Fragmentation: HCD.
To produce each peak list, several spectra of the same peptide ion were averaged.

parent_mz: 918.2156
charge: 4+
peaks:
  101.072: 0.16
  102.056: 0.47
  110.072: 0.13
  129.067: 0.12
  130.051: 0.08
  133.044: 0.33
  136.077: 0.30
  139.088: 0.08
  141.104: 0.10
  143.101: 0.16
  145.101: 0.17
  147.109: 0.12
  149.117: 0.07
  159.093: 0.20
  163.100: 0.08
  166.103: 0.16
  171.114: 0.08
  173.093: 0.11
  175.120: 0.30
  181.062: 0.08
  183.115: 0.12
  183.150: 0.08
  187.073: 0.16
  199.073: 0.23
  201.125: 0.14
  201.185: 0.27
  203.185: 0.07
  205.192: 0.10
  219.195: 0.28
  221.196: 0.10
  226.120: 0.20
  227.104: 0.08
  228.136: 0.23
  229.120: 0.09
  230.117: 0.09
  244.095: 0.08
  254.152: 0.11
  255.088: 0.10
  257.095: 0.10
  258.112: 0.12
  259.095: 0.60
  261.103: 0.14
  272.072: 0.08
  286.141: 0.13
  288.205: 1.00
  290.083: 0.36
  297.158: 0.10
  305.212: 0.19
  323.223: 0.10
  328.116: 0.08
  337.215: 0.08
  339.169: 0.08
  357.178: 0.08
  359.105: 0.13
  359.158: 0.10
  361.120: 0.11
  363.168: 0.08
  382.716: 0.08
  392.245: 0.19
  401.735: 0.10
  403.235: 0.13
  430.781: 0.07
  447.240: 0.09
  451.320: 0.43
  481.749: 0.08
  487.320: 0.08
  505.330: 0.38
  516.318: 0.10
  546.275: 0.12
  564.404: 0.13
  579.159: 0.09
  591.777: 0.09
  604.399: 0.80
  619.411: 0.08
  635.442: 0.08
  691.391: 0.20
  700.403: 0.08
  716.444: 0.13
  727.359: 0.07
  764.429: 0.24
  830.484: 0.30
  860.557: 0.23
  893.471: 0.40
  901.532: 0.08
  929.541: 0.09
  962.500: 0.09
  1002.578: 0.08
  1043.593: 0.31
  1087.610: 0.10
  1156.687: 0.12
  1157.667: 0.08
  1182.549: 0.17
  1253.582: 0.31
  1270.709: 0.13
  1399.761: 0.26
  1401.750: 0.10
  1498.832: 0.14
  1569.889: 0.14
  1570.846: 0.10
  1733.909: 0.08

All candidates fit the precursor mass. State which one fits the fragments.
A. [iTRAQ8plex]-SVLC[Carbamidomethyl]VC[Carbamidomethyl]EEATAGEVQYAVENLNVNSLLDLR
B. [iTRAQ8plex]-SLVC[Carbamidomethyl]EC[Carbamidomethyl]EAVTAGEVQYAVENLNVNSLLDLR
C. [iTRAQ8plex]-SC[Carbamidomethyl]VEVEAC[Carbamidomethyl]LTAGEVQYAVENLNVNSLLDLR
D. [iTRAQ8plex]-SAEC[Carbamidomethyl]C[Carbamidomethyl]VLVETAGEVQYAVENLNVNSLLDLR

B, sequence [iTRAQ8plex]-SLVC[Carbamidomethyl]EC[Carbamidomethyl]EAVTAGEVQYAVENLNVNSLLDLR.

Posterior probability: 0.99
Assignments:
immonium Q	101.072
immonium E	102.056
immonium C(cam)	133.044
immonium Y	136.077
y_1	175.120
TAG internal	230.117
AGE internal	258.112
GEV internal	286.141
y_2	288.205
cleaved tag	305.212
EVQ-H2O internal	339.169
EVQ internal	357.178
TAGE internal	359.158
C[Carbamidomethyl]EA internal	361.120
QYA internal	363.168
b_1	392.245
y_3	403.235
b_2-H2O	487.320
b_2	505.330
y_4	516.318
C[Carbamidomethyl]EC[Carbamidomethyl]E internal	579.159
b_3	604.399
y_12-H2O(2+)	691.391
y_12(2+)	700.403
y_6	716.444
b_4	764.429
y_7	830.484
b_5	893.471
y_8	929.541
y_9	1043.593
y_10	1156.687
b_7	1182.549
b_8	1253.582
y_11	1270.709
y_12	1399.761
y_13	1498.832
y_14	1569.889